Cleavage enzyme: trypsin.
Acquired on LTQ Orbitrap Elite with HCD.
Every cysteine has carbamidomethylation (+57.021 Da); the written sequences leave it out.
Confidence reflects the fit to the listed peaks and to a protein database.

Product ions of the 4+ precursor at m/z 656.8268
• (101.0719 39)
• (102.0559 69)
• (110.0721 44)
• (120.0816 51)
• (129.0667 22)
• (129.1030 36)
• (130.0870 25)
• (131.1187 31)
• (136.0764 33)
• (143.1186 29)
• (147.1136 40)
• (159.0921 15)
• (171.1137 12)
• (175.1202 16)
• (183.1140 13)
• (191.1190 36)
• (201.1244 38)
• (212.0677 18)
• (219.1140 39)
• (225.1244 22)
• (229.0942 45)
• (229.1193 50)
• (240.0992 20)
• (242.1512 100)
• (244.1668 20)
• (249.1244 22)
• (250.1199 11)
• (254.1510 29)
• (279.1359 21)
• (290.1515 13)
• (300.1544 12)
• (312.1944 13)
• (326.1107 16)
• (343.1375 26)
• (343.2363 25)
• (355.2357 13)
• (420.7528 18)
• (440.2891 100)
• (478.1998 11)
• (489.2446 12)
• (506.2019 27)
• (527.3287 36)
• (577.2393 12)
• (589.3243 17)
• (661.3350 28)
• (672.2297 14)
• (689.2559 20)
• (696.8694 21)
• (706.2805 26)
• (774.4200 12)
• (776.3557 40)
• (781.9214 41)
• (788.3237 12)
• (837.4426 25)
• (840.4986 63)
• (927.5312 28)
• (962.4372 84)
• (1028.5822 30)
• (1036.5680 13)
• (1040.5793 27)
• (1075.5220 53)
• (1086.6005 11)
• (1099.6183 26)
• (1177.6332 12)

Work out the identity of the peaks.
147.11,y1
343.24,y3
440.29,y4
1040.58,y10
1177.63,y11
589.32,y11++
696.87,y13++
781.92,y15++
229.09,b2
343.14,b3
506.20,b4
577.24,b5
706.28,b6
129.10,y1-H2O
130.09,y1-NH3
837.44,y16-NH3++
212.07,b2-NH3
326.11,b3-NH3
689.26,b6-NH3
788.32,b7-NH3
300.15,internal AEV
101.07,imm. Q
102.06,imm. E
110.07,imm. H
136.08,imm. Y

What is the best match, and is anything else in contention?
1) NNNYAEVEQGISQHSANLQSPPVK - 99%

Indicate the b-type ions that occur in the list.
b2, b3, b4, b5 and b6.

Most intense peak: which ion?
The peak at m/z 440.2891 is assigned to y4, which represents the last 4 residues (PPVK), charge 1+.

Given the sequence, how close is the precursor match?
Expected m/z 656.8229; deviation +5.9 ppm.